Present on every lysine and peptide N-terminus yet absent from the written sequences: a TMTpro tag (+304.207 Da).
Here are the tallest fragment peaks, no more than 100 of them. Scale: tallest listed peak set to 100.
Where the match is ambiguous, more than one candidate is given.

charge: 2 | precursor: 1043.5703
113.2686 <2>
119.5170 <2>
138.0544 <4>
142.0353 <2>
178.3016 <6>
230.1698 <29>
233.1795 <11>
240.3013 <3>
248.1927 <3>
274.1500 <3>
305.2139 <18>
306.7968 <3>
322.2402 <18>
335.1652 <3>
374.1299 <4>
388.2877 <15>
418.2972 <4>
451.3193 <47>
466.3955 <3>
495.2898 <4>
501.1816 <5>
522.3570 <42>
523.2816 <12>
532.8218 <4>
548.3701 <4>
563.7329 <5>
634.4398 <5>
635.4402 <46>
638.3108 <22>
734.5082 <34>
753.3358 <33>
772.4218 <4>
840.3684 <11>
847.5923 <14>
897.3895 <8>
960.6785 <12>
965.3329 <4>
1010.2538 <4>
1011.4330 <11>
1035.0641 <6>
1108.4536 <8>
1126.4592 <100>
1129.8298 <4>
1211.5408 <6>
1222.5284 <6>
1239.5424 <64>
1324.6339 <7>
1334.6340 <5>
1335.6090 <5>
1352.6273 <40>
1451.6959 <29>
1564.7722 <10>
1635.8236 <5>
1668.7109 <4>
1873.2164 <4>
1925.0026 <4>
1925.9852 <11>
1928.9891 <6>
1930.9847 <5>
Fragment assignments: 451.3193 (y1), 522.3570 (y2), 635.4402 (y3), 734.5082 (y4), 847.5923 (y5), 960.6785 (y6), 523.2816 (b1), 638.3108 (b2), 753.3358 (b3), 840.3684 (b4), 897.3895 (b5), 1011.4330 (b6), 1126.4592 (b7), 1239.5424 (b8), 1352.6273 (b9), 1451.6959 (b10), 1564.7722 (b11), 1635.8236 (b12), 1108.4536 (b7-H2O), 1335.6090 (b9-NH3), 495.2898 (a1), 1211.5408 (a8), 1324.6339 (a9), 1035.0641 (prec-NH3 2+), 374.1299 (int(DSGN)), 305.2139 (tag ion)
Shortlist:
* W(diox)DDSGNDIIVLAK, probability 0.90
Modified residues: dioxidation on W1
Elemental formula: C80[13C]14H150N18[15N]4O30
Theoretical neutral mass: 2085.1239 Da
Precursor error: +1.0 ppm
Backbone bonds with an ion: 12 of 12
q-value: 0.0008
Precursor neutral mass: 2085.126 Da

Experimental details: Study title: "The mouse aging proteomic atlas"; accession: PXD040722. Source organism: Mus musculus. Recorded for this sample: strain: C57BL/6J; genotype: wild type; mixed in run: ages 6, 15, 24 and 30 months. Protease: trypsin. Instrument used: Orbitrap Fusion Lumos.